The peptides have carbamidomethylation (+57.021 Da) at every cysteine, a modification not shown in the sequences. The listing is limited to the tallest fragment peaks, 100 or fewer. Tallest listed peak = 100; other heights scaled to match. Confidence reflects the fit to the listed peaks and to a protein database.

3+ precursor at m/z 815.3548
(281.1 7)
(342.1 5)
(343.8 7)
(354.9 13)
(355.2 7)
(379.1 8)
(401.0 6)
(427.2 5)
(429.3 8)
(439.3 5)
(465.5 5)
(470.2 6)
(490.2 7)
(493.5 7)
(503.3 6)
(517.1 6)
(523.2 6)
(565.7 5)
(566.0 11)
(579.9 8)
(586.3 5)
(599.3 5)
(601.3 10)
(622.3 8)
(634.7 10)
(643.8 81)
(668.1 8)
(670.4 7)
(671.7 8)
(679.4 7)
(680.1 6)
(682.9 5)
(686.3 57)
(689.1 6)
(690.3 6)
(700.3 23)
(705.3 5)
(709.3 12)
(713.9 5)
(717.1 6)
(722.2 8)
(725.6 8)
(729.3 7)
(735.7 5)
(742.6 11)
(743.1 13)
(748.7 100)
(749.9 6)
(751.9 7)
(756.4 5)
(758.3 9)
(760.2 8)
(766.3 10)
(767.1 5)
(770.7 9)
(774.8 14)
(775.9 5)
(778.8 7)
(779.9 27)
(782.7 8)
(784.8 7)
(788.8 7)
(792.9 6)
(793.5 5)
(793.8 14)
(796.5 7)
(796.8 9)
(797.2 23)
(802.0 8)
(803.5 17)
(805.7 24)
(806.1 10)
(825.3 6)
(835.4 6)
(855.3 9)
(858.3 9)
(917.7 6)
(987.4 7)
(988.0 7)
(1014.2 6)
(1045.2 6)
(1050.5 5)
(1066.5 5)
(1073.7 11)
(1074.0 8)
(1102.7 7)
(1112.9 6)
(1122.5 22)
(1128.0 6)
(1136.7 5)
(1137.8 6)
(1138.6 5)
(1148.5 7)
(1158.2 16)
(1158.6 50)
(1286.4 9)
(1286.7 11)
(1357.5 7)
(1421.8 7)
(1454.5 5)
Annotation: 686.3 y6, 858.3 y8, 987.4 y9, 1286.7 y12, 643.8 y12++, 700.3 y13++, 806.1 y15++, 1073.7 y19++, 1122.5 y20++, 1158.6 b10, 671.7 b12++, 729.3 b13++, 793.8 b14++, 634.7 y12-H2O++, 748.7 y14++ or y20+++
Shortlist:
1. AEPPWDHDPLPSDEGDPENQAK | confident, 99%
PTMs: none; Chemical formula: C105H150N28O40; Calculated mass: 2443.0564 Da; Error: -5.7 ppm; Share of listed intensity explained: 39%; Bonds covered: 9 of 21; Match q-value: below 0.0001; Protein match: cGMP-dependent protein kinase (AB1Y20_006698, A0AB34J133); Taxon: Prymnesium parvum; Order taken from the database: A1-E2, P4-H7, D8-P9, P11-S12, G15-D16, P17-K22

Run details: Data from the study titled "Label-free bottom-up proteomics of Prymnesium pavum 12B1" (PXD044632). Organism: Prymnesium parvum. Recorded for this sample: strain: 12B1; material: lyophilized cell pellet; extract: tryptic peptides (urea/SDS lysate). Peptides were generated by digestion with trypsin. Acquisition: CID on Orbitrap Fusion. The fragment scans are low resolution (about ±0.5 m/z).